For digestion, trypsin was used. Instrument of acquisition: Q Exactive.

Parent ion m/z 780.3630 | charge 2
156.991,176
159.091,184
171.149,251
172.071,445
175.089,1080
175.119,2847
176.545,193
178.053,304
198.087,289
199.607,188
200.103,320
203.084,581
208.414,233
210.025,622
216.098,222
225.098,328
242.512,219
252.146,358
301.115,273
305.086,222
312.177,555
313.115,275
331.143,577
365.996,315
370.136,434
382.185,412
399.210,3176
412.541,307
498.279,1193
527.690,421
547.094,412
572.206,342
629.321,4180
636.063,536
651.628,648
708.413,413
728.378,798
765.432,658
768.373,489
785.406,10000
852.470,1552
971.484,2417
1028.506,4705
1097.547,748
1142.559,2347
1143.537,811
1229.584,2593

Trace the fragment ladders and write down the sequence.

The precursor m/z of 780.3630 at charge 2+ translates to a neutral mass of 1558.711 Da.

y series, C-terminal residue first, counted from water plus a proton (19.018):
y1 175.119: +156.101 = R
y2 312.177: +137.058 = H
y3 399.210: +87.033 = S
y4 498.279: +99.069 = V
y5 629.321: +131.042 = M
y6 728.378: +99.057 = V
y7 785.406: +57.028 = G
y8 971.484: +186.078 = W
y9 1028.506: +57.022 = G
y10 1142.559: +114.053 = N
y11 1229.584: +87.025 = S
Subtract the last y ion from the whole peptide (MH+): 330.13 = a gap of unknown composition

Starting from a proton (1.007), the b series reads from the N-terminus:
b2 203.084: +202.077 = a gap (could be A + M, or D + S, or T + T, in either order)
b3 331.143: +128.059 = Q

These singly charged ions give only part of the sequence: [202.077 Da]QSNGWGVMVSHR.

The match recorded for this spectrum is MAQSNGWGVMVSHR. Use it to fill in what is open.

- MA: calculated 202.078, observed 202.077
Its calculated mass is 1558.713 Da, and the precursor gives 1558.711.

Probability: 0.99
Peak annotations: immonium W at 159.091 | internal NG at 172.071 | a2 at 175.089 | y1 at 175.119 | internal QS-H2O at 198.087 | internal AQ at 200.103 | b2 at 203.084 | internal QS at 216.098 | internal SH at 225.098 | y2 at 312.177 | b3 at 331.143 | y3-NH3 at 382.185 | y3 at 399.210 | y4 at 498.279 | b6-NH3 at 572.206 | y5 at 629.321 | y6 at 728.378 | y7-NH3 at 768.373 | y7 at 785.406 | y8 at 971.484 | y9 at 1028.506 | y10 at 1142.559 | y11 at 1229.584